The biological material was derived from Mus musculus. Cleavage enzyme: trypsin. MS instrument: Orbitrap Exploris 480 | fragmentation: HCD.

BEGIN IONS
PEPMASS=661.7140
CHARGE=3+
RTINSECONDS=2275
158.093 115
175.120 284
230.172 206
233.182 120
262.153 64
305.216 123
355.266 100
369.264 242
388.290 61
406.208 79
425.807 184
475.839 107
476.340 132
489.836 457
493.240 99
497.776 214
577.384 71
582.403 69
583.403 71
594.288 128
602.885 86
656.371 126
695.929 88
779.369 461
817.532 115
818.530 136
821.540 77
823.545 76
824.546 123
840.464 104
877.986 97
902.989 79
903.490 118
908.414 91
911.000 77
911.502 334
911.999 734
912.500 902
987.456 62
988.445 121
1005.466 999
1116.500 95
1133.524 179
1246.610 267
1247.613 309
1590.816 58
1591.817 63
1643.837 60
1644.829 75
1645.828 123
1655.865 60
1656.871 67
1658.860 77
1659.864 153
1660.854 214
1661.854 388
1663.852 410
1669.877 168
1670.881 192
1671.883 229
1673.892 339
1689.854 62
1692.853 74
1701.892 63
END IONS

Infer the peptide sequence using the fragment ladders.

Precursor: m/z 661.7140; charge: 3+; neutral mass: 1982.120 Da.

The y-ion series, read from the C-terminus, with a start of 19.018 (water plus a proton):
y1 175.120: +156.102 = R
y2 262.153: +87.033 = S
y4 406.208: +144.055 = possibly G + S
y5 493.240: +87.032 = S
y6 594.288: +101.048 = T
y8 779.369: +185.081 = possibly A + N, or G + Q
y9 908.414: +129.045 = E
y10 1005.466: +97.052 = P
y11 1133.524: +128.058 = Q
y12 1246.610: +113.086 = L/I
The whole peptide (MH+) lies 736.52 above the last y ion, matching K(+304.21) with the terminal +304.21

These singly charged ions give only part of the sequence: [TMTpro]-K[TMTpro]LQPE(185.081 Da)TS(144.055 Da)SR. I and L are not distinguished.

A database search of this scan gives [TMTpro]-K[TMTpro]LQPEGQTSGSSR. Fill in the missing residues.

185.081 Da is GQ, whose residues add up to 185.080.
144.055 Da is GS, whose residues add up to 144.053.
Whole peptide: calculated 1982.104 Da, measured 1982.120.

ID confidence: confident
Explained peaks:
m/z 158.093: y1-NH3
m/z 175.120: y1
m/z 262.153: y2
m/z 305.216: whole tag
m/z 369.264: b1²⁺
m/z 406.208: y4
m/z 425.807: b2²⁺
m/z 489.836: b3²⁺
m/z 493.240: y5
m/z 594.288: y6
m/z 602.885: b5²⁺
m/z 779.369: y8
m/z 908.414: y9
m/z 987.456: y10-H2O
m/z 988.445: y10-NH3
m/z 1005.466: y10
m/z 1116.500: y11-NH3
m/z 1133.524: y11
m/z 1246.610: y12
m/z 1247.613: y12 M+1